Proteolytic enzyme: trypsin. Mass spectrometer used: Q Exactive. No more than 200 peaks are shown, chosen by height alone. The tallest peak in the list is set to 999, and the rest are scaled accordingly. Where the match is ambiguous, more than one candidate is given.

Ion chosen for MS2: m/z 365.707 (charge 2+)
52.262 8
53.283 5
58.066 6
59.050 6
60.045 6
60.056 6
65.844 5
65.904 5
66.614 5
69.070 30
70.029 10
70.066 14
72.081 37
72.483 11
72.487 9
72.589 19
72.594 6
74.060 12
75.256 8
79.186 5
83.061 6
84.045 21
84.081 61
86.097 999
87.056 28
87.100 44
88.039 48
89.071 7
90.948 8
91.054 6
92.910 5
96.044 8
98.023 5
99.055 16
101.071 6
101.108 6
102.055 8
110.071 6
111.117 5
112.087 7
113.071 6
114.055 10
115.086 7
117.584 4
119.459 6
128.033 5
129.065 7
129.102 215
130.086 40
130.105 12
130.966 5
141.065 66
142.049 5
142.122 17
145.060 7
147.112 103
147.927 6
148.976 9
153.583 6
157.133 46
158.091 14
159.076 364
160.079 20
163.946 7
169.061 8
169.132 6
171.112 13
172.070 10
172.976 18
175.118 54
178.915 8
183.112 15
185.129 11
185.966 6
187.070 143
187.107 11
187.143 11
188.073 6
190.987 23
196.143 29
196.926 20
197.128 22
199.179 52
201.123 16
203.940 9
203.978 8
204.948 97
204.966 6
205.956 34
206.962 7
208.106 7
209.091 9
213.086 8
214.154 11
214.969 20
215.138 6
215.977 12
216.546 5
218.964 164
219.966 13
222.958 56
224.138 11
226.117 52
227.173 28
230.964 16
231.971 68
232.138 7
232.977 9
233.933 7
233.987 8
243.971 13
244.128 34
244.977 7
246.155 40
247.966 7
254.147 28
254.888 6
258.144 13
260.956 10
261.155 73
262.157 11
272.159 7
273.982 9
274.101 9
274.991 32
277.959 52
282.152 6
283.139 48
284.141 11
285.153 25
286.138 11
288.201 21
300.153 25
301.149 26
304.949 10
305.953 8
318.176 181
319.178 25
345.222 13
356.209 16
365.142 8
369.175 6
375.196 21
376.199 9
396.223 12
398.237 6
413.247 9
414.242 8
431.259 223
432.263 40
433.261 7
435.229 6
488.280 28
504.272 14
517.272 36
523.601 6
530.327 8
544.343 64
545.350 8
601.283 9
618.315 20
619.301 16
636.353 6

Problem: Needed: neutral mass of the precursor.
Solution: Computed: 729.399 Da. Method: (m/z − 1.00728) × 2.

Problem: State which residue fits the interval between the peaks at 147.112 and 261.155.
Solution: The difference is 114.043, which corresponds to asparagine (N), residue mass 114.043.

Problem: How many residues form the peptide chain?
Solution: The peptide is 7 residues long.

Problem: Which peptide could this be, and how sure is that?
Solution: DAILGNK (98%)

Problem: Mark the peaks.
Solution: 84.081 K-NH3 immonium, 86.097 L/I immonium, 87.056 N immonium, 87.100 L/I immonium M+1, 88.039 a1, 101.108 K immonium, 129.102 y1-H2O, 130.086 y1-NH3, 130.105 y1-H2O M+1, 147.112 y1, 157.133 AI-CO internal, 159.076 a2, 160.079 a2 M+1, 169.061 b2-H2O, 171.112 LG internal, 172.070 GN internal, 185.129 AI internal, 187.070 b2, 188.073 b2 M+1, 199.179 IL-CO internal, 227.173 IL internal, 244.128 y2-NH3, 261.155 y2, 262.157 y2 M+1, 272.159 a3, 285.153 LGN internal, 300.153 b3, 301.149 y3-NH3, 318.176 y3, 319.178 y3 M+1, 398.237 ILGN internal, 413.247 y4-H2O, 431.259 y4, 432.263 y4 M+1, 544.343 y5, 545.350 y5 M+1

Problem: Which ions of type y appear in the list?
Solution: y1, y2, y3, y4 and y5.

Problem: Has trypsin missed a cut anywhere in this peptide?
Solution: Missed sites: 0.

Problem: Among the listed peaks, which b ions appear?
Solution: b2 and b3.

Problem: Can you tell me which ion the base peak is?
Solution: Peak m/z 86.097 -> L/I immonium: the immonium ion of leucine or isoleucine.